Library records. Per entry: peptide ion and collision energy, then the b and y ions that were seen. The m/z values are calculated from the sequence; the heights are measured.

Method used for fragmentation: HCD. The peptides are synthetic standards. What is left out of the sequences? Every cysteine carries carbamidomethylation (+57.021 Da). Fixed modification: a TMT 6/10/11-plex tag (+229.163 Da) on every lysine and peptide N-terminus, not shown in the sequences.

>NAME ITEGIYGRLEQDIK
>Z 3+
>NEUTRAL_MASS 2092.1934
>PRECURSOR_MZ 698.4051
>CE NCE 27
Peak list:
'343.254': 33 "b1"
'376.276': 26 "y1"
'444.302': 9 "b2"
'487.790': 4 "y6++"
'489.360': 78 "y2"
'560.322': 13 "b8++"
'573.345': 21 "b3"
'594.351': 6 "y8++"
'604.387': 11 "y3"
'630.366': 4 "b4"
'675.883': 9 "y9++"
'681.385': 43 "b10++"
'732.445': 31 "y4"
'743.450': 17 "b5"
'745.414': 4 "b11++"
'760.935': 35 "y11++"
'802.928': 100 "b12++"
'825.457': 11 "y12++"
'859.470': 6 "b13++"
'861.488': 7 "y5"
'875.980': 44 "y13++"
//

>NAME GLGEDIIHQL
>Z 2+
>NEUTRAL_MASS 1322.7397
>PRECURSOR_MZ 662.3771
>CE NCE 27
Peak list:
'260.160': 14 "y2"
'397.219': 41 "y3"
'400.276': 1 "b2"
'510.303': 5 "y4"
'532.801': 68 "b8++"
'586.340': 2 "b4"
'596.830': 100 "b9++"
'623.388': 6 "y5"
'701.367': 18 "b5"
'814.451': 18 "b6"
'927.535': 50 "b7"
'1064.594': 13 "b8"
//

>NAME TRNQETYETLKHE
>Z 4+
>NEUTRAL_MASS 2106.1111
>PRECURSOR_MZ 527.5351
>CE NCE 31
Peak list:
'148.060': 2 "y1"
'244.163': 1 "b2++"
'285.119': 21 "y2"
'301.185': 1 "b3++"
'321.692': 6 "y3++"
'378.234': 2 "y4++"
'428.758': 8 "y5++"
'429.735': 3 "b5++"
'480.259': 4 "b6++"
'493.279': 1 "y6++"
'561.791': 8 "b7++"
'574.811': 2 "y7++"
'608.340': 100 "b11+++"
'625.335': 4 "y8++"
'626.312': 18 "b8++"
'642.377': 7 "y3"
'654.027': 5 "b12+++"
'676.836': 12 "b9++"
'689.856': 1 "y9++"
'733.378': 3 "b10++"
//

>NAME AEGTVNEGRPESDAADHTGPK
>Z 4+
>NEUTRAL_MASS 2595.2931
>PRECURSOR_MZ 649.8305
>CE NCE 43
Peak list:
'237.168': 13 "y2++"
'301.207': 15 "b1"
'316.202': 4 "y4++"
'376.276': 58 "y1"
'384.732': 5 "y5++"
'430.250': 23 "b2"
'473.328': 63 "y2"
'487.271': 13 "b3"
'530.350': 96 "y3"
'572.301': 24 "b9++"
'588.319': 31 "b4"
'631.398': 62 "y4"
'655.975': 9 "b17+++"
'685.349': 10 "b11++"
'687.387': 16 "b5"
'768.457': 5 "y5"
'786.379': 74 "b13++"
'801.430': 10 "b6"
'821.897': 17 "b14++"
'857.416': 15 "b15++"
'914.929': 100 "b16++"
'930.473': 12 "b7"
'987.494': 5 "b8"
//

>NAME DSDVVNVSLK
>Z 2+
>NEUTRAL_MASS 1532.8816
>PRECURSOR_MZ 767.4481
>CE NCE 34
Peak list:
'345.197': 28 "b1"
'376.276': 68 "y1"
'432.229': 9 "b2"
'489.360': 23 "y2"
'547.256': 100 "b3"
'576.392': 55 "y3"
'646.325': 46 "b4"
'675.460': 20 "y4"
'745.393': 38 "b5"
'789.503': 35 "y5"
'859.436': 41 "b6"
'888.572': 27 "y6"
'958.504': 30 "b7"
'987.640': 35 "y7"
'1045.536': 22 "b8"
'1102.667': 9 "y8"
'1158.620': 10 "b9"
'1189.699': 16 "y9"
//

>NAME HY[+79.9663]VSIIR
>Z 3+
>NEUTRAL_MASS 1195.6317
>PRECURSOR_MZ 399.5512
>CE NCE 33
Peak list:
'175.119': 28 "y1"
'184.118': 18 "b1++"
'288.203': 23 "y2"
'305.633': 39 "b2++"
'355.167': 8 "b3++"
'367.229': 100 "b1"
'398.683': 8 "b4++"
'401.287': 19 "y3"
'488.319': 88 "y4"
'587.388': 21 "y5"
'610.259': 26 "b2"
'709.327': 2 "b3"
'796.359': 3 "b4"
'830.417': 9 "y6"
//

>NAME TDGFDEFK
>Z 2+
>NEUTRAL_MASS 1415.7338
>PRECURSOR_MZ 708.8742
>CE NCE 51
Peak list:
'331.218': 38 "b1"
'376.276': 34 "y1"
'446.245': 100 "b2"
'503.266': 31 "b3"
'523.344': 16 "y2"
'650.335': 10 "b4"
'652.387': 7 "y3"
'765.362': 41 "b5"
'767.414': 2 "y4"
'894.404': 2 "b6"
//

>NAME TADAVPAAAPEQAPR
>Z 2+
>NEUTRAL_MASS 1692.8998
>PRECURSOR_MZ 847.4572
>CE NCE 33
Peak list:
'175.119': 3 "y1"
'272.172': 10 "y2"
'331.218': 20 "b1"
'343.209': 5 "y3"
'402.255': 12 "b2"
'471.267': 19 "y4"
'504.267': 1 "y10++"
'517.282': 83 "b3"
'588.319': 68 "b4"
'589.320': 8 "y12++"
'687.387': 100 "b5"
'697.363': 15 "y6"
'768.400': 8 "y7"
'784.440': 2 "b6"
'839.437': 7 "y8"
'855.477': 6 "b7"
'910.474': 4 "y9"
'926.514': 9 "b8"
'997.552': 15 "b9"
'1007.527': 97 "y10"
'1106.595': 8 "y11"
'1177.632': 25 "y12"
'1223.647': 2 "b11"
'1292.659': 5 "y13"
'1363.696': 6 "y14"
'1422.743': 2 "b13"
//